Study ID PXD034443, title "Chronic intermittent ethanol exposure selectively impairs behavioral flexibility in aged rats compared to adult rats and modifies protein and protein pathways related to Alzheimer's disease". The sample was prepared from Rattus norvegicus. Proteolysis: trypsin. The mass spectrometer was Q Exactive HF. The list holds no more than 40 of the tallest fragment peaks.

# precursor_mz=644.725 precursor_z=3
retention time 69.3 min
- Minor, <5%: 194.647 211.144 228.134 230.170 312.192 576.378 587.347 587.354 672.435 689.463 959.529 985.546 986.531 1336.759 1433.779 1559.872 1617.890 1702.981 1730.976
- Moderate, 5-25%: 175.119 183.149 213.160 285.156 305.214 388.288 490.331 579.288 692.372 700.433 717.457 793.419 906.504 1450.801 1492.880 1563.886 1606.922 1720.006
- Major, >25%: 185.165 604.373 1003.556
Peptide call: LVINGK[TMTpro]PITIFQER
Confidence: 0.99
Measured neutral mass: 1931.153 Da
Order not shown by the fragments: L1-V2, G5-K6, F11-E13
Peak labels:
m/z 175.12: y1
m/z 579.29: y4
m/z 692.37: y5
m/z 793.42: y6
m/z 906.50: y7
m/z 1003.56: y8
m/z 1492.88: y10
m/z 1606.92: y11
m/z 1720.01: y12
m/z 213.16: b2
m/z 985.55: y8-H2O
m/z 986.53: y8-NH3
m/z 1702.98: y12-NH3
m/z 185.17: a2
m/z 183.15: int PI-CO
m/z 211.14: int PI
m/z 228.13: int IN
m/z 285.16: int ING
m/z 312.19: int PIT
m/z 490.33: int GK[TMTpro]
m/z 604.37: int NGK[TMTpro]
m/z 717.46: int INGK[TMTpro]
m/z 305.21: intact tag